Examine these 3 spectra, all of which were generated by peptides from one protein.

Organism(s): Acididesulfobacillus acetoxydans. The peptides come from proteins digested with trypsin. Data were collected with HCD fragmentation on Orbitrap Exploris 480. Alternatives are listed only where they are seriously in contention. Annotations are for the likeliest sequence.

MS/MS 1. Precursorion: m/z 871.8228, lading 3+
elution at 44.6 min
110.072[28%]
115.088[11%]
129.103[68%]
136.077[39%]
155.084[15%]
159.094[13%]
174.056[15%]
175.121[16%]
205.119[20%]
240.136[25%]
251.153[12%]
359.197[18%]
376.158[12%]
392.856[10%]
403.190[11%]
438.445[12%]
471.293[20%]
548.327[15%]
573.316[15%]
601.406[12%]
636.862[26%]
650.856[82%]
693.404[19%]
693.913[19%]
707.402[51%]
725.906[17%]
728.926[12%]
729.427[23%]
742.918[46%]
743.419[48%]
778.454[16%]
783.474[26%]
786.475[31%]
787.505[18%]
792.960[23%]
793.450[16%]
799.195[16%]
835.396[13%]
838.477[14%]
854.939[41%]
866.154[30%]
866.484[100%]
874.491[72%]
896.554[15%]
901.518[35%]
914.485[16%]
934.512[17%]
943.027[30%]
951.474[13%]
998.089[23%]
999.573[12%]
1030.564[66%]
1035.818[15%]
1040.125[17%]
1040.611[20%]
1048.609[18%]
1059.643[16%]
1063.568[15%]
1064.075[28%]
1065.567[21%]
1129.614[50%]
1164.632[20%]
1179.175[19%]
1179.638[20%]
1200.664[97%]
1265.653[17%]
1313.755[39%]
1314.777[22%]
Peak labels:
  175.121 y1+
  601.406 y5+
  786.475 y7+
  901.518 y8+
  1030.564 y9+
  1129.614 y10+
  1200.664 y11+
  1313.755 y12+
  725.906 y13++
  874.491 y16++
  943.027 y17++
  999.573 y18++
  1064.075 y19++
  359.197 b4+
  729.427 b7+
  866.484 b8+
  650.856 b12++
  707.402 b13++
  742.918 b14++
  914.485 b17++
  1063.568 b20++
  471.293 y4-NH3+
  934.512 y17-NH3++
  240.136 b3-H2O+
  573.316 b11-H2O++
  838.477 a8+
  866.154 precursor-NH3+++
  251.153 int LH
  110.072 imm(H)
  743.419 b14++ 13C
Candidates:
1. GSLTKELHPSIHLAVEDGQILVTR (very strong, 99%)

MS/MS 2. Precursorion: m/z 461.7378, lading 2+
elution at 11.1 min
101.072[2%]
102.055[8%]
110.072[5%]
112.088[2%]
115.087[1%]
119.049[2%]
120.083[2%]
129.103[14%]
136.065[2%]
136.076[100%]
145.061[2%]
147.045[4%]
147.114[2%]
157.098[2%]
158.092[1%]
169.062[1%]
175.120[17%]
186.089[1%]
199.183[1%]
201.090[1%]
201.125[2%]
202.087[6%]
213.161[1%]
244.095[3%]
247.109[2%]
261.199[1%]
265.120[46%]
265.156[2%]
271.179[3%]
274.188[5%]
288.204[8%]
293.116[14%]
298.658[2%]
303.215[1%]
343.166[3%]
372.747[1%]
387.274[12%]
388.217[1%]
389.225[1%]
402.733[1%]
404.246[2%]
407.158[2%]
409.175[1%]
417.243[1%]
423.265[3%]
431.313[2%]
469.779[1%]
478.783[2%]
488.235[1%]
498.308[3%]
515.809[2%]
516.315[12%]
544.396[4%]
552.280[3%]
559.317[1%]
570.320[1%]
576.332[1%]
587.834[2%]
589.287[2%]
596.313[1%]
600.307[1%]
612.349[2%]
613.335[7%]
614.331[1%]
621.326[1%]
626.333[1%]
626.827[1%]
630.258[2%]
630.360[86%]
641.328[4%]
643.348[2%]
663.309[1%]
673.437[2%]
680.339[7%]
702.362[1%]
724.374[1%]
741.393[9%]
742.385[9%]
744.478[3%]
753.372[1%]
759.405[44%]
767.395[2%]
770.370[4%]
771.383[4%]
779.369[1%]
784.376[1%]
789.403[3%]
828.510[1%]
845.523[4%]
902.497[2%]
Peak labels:
  175.120 y1+
  288.204 y2+
  387.274 y3+
  516.315 y4+
  630.360 y5+
  759.405 y6+
  293.116 b2+
  407.158 b3+
  158.092 y1-NH3+
  271.179 y2-NH3+
  498.308 y4-H2O+
  612.349 y5-H2O+
  613.335 y5-NH3+
  741.393 y6-H2O+
  265.120 a2+
  213.161 int VI
  244.095 int EN
  343.166 int NEV
  102.055 imm(E)
  112.088 imm(R-NH3)
  136.076 imm(Y)
Candidates:
1. YENEVIR (very strong, 99%)
Further peaks fit a co-eluting peptide: VTKEETTIVEGSGQTAEIKKR, charge 5, m/z 461.66; its peaks: b2+ 201.125, y2+ 303.215, y3+ 431.313, y4+ 544.396, y5+ 673.437, y6+ 744.478, b7+ 789.403, y7+ 845.523

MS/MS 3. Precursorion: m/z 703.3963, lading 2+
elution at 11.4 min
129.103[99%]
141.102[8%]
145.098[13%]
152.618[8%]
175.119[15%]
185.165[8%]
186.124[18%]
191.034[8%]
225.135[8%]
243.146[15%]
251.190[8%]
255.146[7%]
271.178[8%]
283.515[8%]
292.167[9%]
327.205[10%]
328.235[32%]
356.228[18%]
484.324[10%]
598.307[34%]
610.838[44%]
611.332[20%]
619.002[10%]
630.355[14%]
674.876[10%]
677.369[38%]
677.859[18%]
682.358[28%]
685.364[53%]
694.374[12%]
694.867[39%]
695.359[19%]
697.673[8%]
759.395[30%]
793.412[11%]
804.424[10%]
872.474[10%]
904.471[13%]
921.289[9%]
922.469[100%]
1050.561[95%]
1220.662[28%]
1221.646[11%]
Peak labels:
  175.119 y1+
  630.355 y5+
  759.395 y6+
  922.469 y7+
  1050.561 y8+
  1220.662 y10+
  610.838 y10++
  674.876 y11++
  186.124 b2+
  243.146 b3+
  356.228 b4+
  484.324 b5+
  271.178 y2-NH3+
  225.135 b3-H2O+
  872.474 b8-H2O+
  328.235 a4+
  694.374 precursor-H2O++
  694.867 precursor-NH3++
  292.167 int KY
Candidates:
1. GKGIKYENEVIR (very strong, 99%)

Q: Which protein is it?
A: Large ribosomal subunit protein uL6 (rplF, A0A8S0XAN4).

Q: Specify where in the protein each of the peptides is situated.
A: GSLTKELHPSIHLAVEDGQILVTR (31-54), GKGIKYENEVIR (159-170), YENEVIR (164-170).

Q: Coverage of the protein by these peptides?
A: 20% of the sequence (36 out of 184 residues).